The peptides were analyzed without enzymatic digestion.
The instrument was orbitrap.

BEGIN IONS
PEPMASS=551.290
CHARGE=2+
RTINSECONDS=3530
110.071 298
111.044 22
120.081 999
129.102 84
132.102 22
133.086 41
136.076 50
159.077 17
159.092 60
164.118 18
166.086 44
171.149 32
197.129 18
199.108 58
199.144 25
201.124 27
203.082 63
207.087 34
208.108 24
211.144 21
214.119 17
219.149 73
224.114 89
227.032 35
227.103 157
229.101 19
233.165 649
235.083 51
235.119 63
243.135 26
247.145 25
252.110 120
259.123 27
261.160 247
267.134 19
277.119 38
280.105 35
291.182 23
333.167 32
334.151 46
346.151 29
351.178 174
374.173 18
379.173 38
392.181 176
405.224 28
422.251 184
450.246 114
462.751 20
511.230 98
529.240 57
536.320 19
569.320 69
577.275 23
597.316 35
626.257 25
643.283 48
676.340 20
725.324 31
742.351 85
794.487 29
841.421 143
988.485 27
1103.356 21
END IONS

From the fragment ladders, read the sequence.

From precursor m/z 551.290 and charge 2+, the neutral mass comes to 1100.565 Da.

With water plus a proton (19.018) as the starting point, the y ladder from the C-terminus reads:
y1 166.086: +147.068 = F
y3 392.181: +226.095 = maybe E + P; order not shown
y4 529.240: +137.059 = H
y5 643.283: +114.043 = N
y6 742.351: +99.068 = V
y7 841.421: +99.070 = V
y8 988.485: +147.064 = F
Mass difference, last y ion to MH+: 113.09 = L/I

These singly charged ions give only part of the sequence: LFVVNH<gap 226.095>F. L is written for L/I.

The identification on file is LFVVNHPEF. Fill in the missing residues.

Gap 226.095 -> PE (226.095)
Calculated mass 1100.565 Da; observed 1100.565 Da.

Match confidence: 0.99
Fragment ions: 110.071 = immonium H; 120.081 = immonium F; 166.086 = y(1); 171.149 = int VV-CO; 199.108 = int PE-CO; 199.144 = int VV; 214.119 = int VN; 219.149 = int FV-CO; 224.114 = int NH-CO; 227.103 = int PE; 233.165 = a(2); 235.119 = int HP; 247.145 = int FV; 252.110 = int NH; 261.160 = b(2); 277.119 = y(2)-H2O; 351.178 = int VNH; 374.173 = y(3)-H2O; 392.181 = y(3); 450.246 = int VVNH; 511.230 = y(4)-H2O; 529.240 = y(4); 626.257 = y(5)-NH3; 643.283 = y(5); 725.324 = y(6)-NH3; 742.351 = y(6); 841.421 = y(7); 988.485 = y(8)